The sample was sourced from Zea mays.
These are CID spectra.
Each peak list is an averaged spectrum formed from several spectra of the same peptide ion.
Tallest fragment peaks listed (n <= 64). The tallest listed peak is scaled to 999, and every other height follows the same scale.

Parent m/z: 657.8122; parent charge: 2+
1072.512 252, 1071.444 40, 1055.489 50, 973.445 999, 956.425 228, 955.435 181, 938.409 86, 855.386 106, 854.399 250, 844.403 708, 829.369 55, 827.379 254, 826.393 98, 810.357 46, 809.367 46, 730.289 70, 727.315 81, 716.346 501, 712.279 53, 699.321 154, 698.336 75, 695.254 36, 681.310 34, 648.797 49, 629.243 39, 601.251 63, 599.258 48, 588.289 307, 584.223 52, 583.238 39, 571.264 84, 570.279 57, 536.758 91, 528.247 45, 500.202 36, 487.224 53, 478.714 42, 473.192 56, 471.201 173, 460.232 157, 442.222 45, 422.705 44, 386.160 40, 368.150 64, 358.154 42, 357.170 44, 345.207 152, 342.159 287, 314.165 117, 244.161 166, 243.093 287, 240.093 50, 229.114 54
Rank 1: [Acetyl]-AEVEQQQDTPK (high, 99%)
Modifications: acetylation on the N-terminus | Calculated monoisotopic mass: 1313.6099 Da | Share of listed intensity explained: 86%
Labelled peaks: 973.45 (y8), 844.40 (y7), 716.35 (y6), 588.29 (y5), 342.16 (b3), 243.09 (b2), 827.38 (y7-NH3), 1072.51 (y9), 956.43 (y8-NH3), 955.44 (y8-H2O), 471.20 (b4), 244.16 (y2), 460.23 (y4), 699.32 (y6-NH3), 345.21 (y3), 314.17 (a3), 826.39 (y7-H2O), 536.76 (y9^2), 571.26 (y5-NH3), 727.32 (b6), 698.34 (y6-H2O), 368.15 (int(EQQ-H2O)), 570.28 (y5-H2O), 473.19 (int(QQDT)), 229.11 (int(EV)), 487.22 (y8^2), 1055.49 (y9-NH3), 648.80 (precursor-H2O^2), 599.26 (b5), 442.22 (y4-H2O), 528.25 (y9-NH3^2), 422.71 (y7^2), 357.17 (int(VEQ)), 478.71 (y8-NH3^2), 358.15 (int(EVE)), 1071.44 (b9), 386.16 (int(EQQ)), 500.20 (int(QQQD))